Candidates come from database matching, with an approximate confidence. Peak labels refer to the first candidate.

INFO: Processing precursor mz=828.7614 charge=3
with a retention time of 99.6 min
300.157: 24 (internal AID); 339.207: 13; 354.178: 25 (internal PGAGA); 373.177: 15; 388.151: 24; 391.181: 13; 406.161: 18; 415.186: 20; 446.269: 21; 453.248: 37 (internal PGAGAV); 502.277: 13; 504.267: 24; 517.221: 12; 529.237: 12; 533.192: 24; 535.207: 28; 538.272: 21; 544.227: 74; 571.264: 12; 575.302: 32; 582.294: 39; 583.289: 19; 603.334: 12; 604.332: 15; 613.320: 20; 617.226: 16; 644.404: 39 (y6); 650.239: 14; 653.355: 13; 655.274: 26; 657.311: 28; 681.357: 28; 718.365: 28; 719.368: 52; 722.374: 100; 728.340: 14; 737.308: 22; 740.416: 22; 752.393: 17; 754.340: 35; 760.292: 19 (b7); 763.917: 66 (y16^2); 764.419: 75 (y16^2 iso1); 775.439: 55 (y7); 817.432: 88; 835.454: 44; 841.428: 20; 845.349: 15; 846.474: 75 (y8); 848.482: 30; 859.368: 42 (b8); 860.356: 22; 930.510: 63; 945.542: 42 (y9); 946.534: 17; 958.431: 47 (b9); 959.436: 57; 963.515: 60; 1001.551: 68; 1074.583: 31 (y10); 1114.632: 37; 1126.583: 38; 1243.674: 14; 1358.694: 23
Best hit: NAIDDGC[+71.0371]VVPGAGAVEVAMAEALIK
Confidence in the match: 90%
Not ruled out: -
Formula: C106H178N28O36S2
Calculated monoisotopic mass: 2483.2400 Da
Error: +9.0 ppm
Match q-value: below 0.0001
Precursor neutral mass: 2483.262 Da

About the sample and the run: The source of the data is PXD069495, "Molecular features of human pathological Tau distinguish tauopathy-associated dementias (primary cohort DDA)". The biological source of the sample is Homo sapiens. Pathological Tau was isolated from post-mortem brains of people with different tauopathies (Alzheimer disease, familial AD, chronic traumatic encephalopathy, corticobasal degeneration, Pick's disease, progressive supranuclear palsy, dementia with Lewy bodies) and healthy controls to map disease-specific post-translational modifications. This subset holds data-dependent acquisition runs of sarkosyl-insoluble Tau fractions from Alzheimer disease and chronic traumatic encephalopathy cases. Sample details: material: cerebral cortex; clinical group: Alzheimer disease; extract: sarkosyl-insoluble fraction. Proteins were cut into peptides with trypsin. Instrument = timsTOF Pro.